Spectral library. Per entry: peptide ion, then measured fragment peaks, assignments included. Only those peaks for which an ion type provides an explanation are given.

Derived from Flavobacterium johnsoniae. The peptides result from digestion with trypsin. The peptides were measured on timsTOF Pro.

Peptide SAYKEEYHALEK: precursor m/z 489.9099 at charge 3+
1467.706 1000 = parent
1146.571 403 = y9
1079.486 304 = b9
460.275 296 = y4
1008.431 214 = b8
597.333 209 = y5
1018.476 168 = y8
550.253 119 = internal YKEE
760.396 114 = y6
299.170 114 = y5++
1129.542 100 = y9-NH3
389.241 95 = y3
655.322 88 = y10++
661.310 84 = b11++
501.238 65 = y8-NH3++
495.718 53 = b8-H2O++
708.319 51 = b6
509.745 48 = y8++
301.129 47 = internal YH
690.844 41 = y11++
422.155 41 = internal EEY
559.213 41 = internal EEYH
596.793 36 = b10++
579.280 27 = b5
322.189 26 = internal HAL
Estimated confidence: 0.99

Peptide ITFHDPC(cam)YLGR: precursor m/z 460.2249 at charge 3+
765.373 1000 = y6
1017.464 313 = y8
880.399 290 = y7
501.208 185 = internal TFHD
508.291 159 = y4
668.319 147 = y5
1265.590 130 = y10
345.223 108 = y3
253.092 84 = internal HD
614.298 79 = b5
383.189 61 = y6++
386.186 57 = internal TFH
748.352 47 = y6-NH3
1164.525 32 = y9
499.271 28 = b4
565.253 28 = b9-H2O++
624.283 21 = y10-H2O++
368.172 19 = internal TFH-H2O
1034.444 18 = b8
651.303 17 = y5-NH3
Estimated confidence: 0.99